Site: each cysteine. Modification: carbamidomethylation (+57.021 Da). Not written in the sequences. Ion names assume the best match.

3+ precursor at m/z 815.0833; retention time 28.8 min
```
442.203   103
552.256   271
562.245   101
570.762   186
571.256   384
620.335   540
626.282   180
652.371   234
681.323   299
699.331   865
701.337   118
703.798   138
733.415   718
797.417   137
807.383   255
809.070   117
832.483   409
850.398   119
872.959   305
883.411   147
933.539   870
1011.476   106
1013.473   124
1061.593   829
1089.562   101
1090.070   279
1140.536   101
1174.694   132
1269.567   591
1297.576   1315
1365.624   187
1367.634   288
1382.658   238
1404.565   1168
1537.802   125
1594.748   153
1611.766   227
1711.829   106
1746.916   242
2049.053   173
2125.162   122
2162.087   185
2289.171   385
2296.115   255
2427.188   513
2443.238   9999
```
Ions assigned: 442.20 b8++; 552.26 b5; 562.25 b10-NH3++; 570.76 b10++; 620.34 y5; 626.28 b11-H2O++; 652.37 y11++; 681.32 b6-H2O; 699.33 b6; 733.42 y6; 809.07 precursor-H2O+++; 832.48 y7; 872.96 y15++; 883.41 b8; 933.54 y8; 1011.48 b9; 1061.59 y9; 1089.56 y19++; 1140.54 b20-NH3++; 1174.69 y10; 1269.57 b11; 1365.62 b12-NH3; 1382.66 b12; 1594.75 b14-NH3; 1611.77 b14; 2289.17 y20-NH3; 2443.24 precursor
Candidate: HQQASFPSQEELQTVISEKEK (near certain)
Modified residues: none
Chemical formula: C105H167N29O38
Error: +10.4 ppm
Bond coverage: 12 of 20
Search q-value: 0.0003
Measured neutral mass: 2442.228 Da
Order taken from the database: H1-Q2, Q3-S5, P7-S8, S17-K21

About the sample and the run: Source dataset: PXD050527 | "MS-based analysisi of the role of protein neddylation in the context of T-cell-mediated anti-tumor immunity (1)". Source organism: Mus musculus. Experimental condition: extract: SDS-PAGE lane, in-gel tryptic digest. Digested with trypsin. Acquisition instrument: timsTOF Pro.